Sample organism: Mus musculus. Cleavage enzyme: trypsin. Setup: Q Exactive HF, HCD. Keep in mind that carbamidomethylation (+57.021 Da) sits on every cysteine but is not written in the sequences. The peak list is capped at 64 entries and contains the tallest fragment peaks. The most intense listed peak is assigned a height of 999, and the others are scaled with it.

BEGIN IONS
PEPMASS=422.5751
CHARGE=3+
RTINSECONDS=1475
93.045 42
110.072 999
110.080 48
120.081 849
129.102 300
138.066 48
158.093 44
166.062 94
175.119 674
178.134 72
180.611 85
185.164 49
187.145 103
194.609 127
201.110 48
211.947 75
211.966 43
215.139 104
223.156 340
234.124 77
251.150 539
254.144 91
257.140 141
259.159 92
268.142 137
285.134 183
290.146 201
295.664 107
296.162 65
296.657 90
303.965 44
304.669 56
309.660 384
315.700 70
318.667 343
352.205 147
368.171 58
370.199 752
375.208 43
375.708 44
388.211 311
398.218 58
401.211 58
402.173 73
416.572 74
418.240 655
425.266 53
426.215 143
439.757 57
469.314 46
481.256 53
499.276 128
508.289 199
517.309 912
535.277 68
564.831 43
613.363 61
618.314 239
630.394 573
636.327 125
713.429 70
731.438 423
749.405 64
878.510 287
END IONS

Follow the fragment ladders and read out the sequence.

Precursor m/z 422.5751 at 3+ works out to 1264.703 Da neutral mass.

Reading the y ions from the C-terminus, with water plus a proton (19.018) as the start:
y1 175.119: +156.101 = R
y2 290.146: +115.027 = D
y3 418.240: +128.094 = K
y4 517.309: +99.069 = V
y5 630.394: +113.085 = L/I
y6 731.438: +101.044 = T
y7 878.510: +147.072 = F
The gap from the last y ion to the whole peptide (MH+) is 387.20, which corresponds to a gap, not read here

The b series is read from the N-terminus and starts from a proton (1.007):
b2 251.150: +250.143 = a gap (could be H + L/I, in either order)
b3 388.211: +137.061 = H
b4 535.277: +147.066 = F
b5 636.327: +101.050 = T
b6 749.405: +113.078 = L/I

Sequence with mass gaps: {250.143}HFTLVKDR. Read L as L or I.

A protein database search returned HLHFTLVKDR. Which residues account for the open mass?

HL weighs 250.143, for the gap of 250.143.
Its calculated mass is 1264.704 Da, and the precursor gives 1264.703.

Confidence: 99%
Marked peaks: 110.072 = immonium H, 120.081 = immonium F, 158.093 = y1-NH3, 175.119 = y1, 187.145 = int TL-CO, 194.609 = b3²⁺, 201.110 = y3-NH3²⁺, 215.139 = int TL, 223.156 = a2, 251.150 = b2, 257.140 = int HF-CO, 259.159 = y4²⁺, 268.142 = b4²⁺, 285.134 = int HF, 290.146 = y2, 309.660 = b5-H2O²⁺, 315.700 = y5²⁺, 318.667 = b5²⁺, 370.199 = b3-H2O, 375.208 = b6²⁺, 388.211 = b3, 398.218 = int LHF, 401.211 = y3-NH3, 416.572 = prec-H2O³⁺, 418.240 = y3, 439.757 = y7²⁺, 508.289 = y8²⁺, 517.309 = y4, 535.277 = b4, 564.831 = y9²⁺, 613.363 = y5-NH3, 618.314 = b5-H2O, 630.394 = y5, 636.327 = b5, 713.429 = y6-H2O, 731.438 = y6, 749.405 = b6, 878.510 = y7